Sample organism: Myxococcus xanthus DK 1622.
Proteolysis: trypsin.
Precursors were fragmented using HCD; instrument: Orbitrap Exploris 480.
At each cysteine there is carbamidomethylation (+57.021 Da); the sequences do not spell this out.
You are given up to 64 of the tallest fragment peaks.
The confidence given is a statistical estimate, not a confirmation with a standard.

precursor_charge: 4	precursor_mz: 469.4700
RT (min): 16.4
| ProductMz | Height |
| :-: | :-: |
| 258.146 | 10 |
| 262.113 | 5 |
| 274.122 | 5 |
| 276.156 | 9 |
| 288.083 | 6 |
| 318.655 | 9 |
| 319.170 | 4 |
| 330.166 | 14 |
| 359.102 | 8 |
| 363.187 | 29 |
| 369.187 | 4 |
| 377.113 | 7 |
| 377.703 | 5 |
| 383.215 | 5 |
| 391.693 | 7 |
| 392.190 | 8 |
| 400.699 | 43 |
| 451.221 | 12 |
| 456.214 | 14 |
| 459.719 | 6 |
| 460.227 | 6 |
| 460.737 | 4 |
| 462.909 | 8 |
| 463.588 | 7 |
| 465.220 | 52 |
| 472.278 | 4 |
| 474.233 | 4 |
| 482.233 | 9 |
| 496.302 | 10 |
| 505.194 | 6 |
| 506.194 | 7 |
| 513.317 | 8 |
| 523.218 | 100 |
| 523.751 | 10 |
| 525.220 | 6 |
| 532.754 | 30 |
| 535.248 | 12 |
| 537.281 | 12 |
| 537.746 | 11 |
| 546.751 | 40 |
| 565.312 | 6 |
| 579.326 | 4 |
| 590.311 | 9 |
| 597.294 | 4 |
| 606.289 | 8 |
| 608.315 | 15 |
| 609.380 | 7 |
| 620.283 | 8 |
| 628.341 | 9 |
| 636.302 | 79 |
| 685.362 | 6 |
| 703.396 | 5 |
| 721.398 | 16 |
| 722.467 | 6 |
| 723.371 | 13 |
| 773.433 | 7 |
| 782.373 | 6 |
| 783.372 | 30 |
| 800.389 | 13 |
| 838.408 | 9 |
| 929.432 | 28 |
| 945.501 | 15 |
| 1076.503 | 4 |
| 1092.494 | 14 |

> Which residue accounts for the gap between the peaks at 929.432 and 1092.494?
Delta = 163.062; match: tyrosine (Y) (residue mass 163.063).

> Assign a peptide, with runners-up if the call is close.
RKVEDGDEYFICSEK
Estimated probability: 99%

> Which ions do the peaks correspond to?
258.146 = y2-H2O+, 262.113 = y4++, 274.122 = internal IC, 276.156 = y2+, 288.083 = internal DGD, 318.655 = y5++, 359.102 = internal CSE-H2O, 363.187 = y3+, 377.113 = internal CSE, 391.693 = b7-H2O++, 392.190 = y6++, 400.699 = b7++, 456.214 = b8-H2O++, 465.220 = b8++, 506.194 = y4-NH3+, 513.317 = b4+, 523.218 = y4+, 537.746 = b9-H2O++, 546.751 = b9++, 620.283 = b10++, 628.341 = b5+, 636.302 = y5+, 685.362 = b6+, 782.373 = b7-H2O+, 783.372 = y6+, 800.389 = b7+, 929.432 = b8+, 1092.494 = b9+
Likely also present: AGVPHPTLVSESGR, 3+, precursor 469.58. Ions: 319.170 = y3+, 535.248 = y5+, 773.433 = b8+, 945.501 = y9+